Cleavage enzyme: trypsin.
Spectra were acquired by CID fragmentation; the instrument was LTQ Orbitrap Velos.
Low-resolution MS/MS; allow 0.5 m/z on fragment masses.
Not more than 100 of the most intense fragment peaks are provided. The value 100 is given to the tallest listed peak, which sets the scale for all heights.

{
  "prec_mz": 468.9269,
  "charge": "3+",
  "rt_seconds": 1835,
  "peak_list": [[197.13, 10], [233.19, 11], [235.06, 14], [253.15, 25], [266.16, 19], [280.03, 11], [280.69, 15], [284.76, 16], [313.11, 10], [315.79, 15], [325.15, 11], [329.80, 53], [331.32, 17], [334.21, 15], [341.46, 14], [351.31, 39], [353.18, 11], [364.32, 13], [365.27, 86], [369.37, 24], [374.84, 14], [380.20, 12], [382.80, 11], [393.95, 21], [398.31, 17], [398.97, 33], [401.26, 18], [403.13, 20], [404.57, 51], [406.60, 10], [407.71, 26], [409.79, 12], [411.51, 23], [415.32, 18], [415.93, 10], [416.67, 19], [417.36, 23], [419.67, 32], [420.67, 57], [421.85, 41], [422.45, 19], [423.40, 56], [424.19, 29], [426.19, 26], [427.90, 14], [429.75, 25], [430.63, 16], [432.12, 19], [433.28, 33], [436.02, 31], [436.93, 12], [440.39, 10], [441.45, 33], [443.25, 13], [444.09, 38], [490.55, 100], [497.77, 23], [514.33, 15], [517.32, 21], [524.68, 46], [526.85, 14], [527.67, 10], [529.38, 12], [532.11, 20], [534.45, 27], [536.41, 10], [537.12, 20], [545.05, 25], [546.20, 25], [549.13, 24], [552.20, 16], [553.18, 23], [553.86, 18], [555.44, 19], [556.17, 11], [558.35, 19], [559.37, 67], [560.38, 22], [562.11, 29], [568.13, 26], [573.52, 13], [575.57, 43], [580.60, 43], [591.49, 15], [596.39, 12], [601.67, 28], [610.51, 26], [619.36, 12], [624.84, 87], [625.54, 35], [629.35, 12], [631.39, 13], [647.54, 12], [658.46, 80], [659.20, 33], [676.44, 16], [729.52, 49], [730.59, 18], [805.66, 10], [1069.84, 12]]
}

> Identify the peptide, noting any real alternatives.
M(ox)RGVVVAGTASGVGK (confidence 90%)

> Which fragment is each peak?
ion	m/z
y7	619.36
y8	676.44
b5	559.37
b6	658.46
b7	729.52
b7++	365.27
b8++	393.95
b9++	444.09
b12++	552.20
b13++	601.67
b5 isotope	560.38
b7 isotope	730.59

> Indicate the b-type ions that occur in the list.
b5, b6, b7, b8, b9, b12 and b13.

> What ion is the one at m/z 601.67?
The peak at m/z 601.67 belongs to b13++, i.e. the first 13 residues (MRGVVVAGTASGV), charge 2+.